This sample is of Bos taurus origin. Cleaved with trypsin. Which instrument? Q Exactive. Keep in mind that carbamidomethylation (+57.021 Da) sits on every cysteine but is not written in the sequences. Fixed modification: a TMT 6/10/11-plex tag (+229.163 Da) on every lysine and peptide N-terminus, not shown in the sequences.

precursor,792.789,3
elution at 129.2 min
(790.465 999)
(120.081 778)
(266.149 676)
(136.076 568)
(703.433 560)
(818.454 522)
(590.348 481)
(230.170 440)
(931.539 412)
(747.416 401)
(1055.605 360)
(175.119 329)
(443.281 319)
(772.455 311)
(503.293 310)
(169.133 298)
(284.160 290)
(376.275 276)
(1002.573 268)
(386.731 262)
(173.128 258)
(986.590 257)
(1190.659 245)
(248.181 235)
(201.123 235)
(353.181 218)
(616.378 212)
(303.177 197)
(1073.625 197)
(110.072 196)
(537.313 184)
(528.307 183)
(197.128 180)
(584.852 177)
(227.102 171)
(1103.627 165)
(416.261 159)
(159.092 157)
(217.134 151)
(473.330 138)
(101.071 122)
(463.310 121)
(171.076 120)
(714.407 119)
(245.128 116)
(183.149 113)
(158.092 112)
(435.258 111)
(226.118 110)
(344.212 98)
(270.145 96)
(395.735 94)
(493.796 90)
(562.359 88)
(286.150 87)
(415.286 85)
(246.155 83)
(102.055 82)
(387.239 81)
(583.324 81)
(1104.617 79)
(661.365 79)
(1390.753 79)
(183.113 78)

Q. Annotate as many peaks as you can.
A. 175.119 [y1], 246.155 [y2], 303.177 [y3], 416.261 [y4], 503.293 [y5], 616.378 [y6], 747.416 [y7], 818.454 [y8], 931.539 [y9], 1002.573 [y10], 1103.627 [y11], 1190.659 [y12], 344.212 [b1], 443.281 [b2], 590.348 [b3], 703.433 [b4], 790.465 [b5], 986.590 [b7], 1073.625 [b8], 158.092 [y1-NH3], 286.150 [y3-NH3], 772.455 [b5-H2O], 1055.605 [b8-H2O], 415.286 [a2], 562.359 [a3], 169.133 [int(PV-CO)], 173.128 [int(IS-CO)], 183.113 [int(IS-H2O)], 197.128 [int(PV)], 201.123 [int(IS)], 266.149 [int(SPV-H2O)], 284.160 [int(SPV)], 120.081 [imm(F)], 230.170 [tag ion]

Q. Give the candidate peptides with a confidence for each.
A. NVFISPVSISTALAMLSLGAR
Reliability: 0.99

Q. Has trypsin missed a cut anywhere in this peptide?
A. None were missed.

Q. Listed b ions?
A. b1, b2, b3, b4, b5, b7 and b8.